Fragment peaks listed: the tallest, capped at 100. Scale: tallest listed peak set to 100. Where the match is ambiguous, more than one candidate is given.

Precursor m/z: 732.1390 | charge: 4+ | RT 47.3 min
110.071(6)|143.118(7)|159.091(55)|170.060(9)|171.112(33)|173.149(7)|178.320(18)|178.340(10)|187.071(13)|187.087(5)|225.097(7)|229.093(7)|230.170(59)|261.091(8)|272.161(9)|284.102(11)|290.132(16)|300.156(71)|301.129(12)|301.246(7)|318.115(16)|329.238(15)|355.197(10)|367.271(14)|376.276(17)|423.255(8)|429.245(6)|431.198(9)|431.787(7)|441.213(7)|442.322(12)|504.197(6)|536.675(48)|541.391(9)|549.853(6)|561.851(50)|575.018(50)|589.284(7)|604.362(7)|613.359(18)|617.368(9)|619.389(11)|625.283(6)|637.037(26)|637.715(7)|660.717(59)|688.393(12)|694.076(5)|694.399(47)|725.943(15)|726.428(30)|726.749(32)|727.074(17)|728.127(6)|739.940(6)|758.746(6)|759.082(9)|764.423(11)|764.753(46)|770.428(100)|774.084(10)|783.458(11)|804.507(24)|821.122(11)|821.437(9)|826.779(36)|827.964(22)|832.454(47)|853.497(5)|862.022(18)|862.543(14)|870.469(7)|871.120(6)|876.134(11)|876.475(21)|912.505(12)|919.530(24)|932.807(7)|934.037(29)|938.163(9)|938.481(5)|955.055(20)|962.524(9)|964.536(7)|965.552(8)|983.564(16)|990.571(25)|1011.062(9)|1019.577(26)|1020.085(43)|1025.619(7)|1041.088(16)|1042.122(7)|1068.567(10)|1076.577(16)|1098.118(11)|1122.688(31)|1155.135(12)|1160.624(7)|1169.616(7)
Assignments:
a2: 143.118
imm. W: 159.091
b2: 171.112
internal GE: 187.071
internal NN: 229.093
tag ion: 230.170
internal EM: 261.091
a3: 272.161
b3: 300.156
internal WN: 301.129
y2^2: 367.271
y1: 376.276
b4: 431.198
y3^2: 431.787
y7^3: 536.675
y5^2: 561.851
y8^3: 575.018
y9^3: 613.359
y6-NH3^2: 617.368
y10^3: 637.037
y11^3: 660.717
y12^3: 694.399
y14^3: 770.428
y7^2: 804.507
y15^3: 832.454
y8^2: 862.022
y16^3: 876.134
y16^3 M+1: 876.475
y9^2: 919.530
y18^3: 938.163
y10^2: 955.055
y11^2: 990.571
y12^2: 1041.088
y13^2: 1098.118
y5: 1122.688
y14^2: 1155.135
Leading candidate: LGEMWNNTAADDK(tmt)QPYEK(tmt)K(tmt) - 0.99
Modified residues: a TMT 6/10/11-plex tag on K13, a TMT 6/10/11-plex tag on K18 and a TMT 6/10/11-plex tag on K19
Theoretical neutral mass: 2924.5311 Da
Intensity explained: 56%
Bonds covered: 16 of 18
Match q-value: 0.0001
Source protein: High mobility group protein B1 (HMGB1, P09429)
Residues: 129-147
Observed mass: 2924.527 Da
Residues the ladder does not order: K13-Q14, P15-Y16

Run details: Source organism: Homo sapiens. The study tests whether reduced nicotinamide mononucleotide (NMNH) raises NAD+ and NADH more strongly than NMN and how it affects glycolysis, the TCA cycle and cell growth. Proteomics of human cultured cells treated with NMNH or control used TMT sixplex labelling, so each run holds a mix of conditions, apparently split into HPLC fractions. Recorded for this sample: material: cultured cells. The proteins were cleaved with trypsin. Recorded with HCD fragmentation (instrument: Orbitrap Fusion Lumos).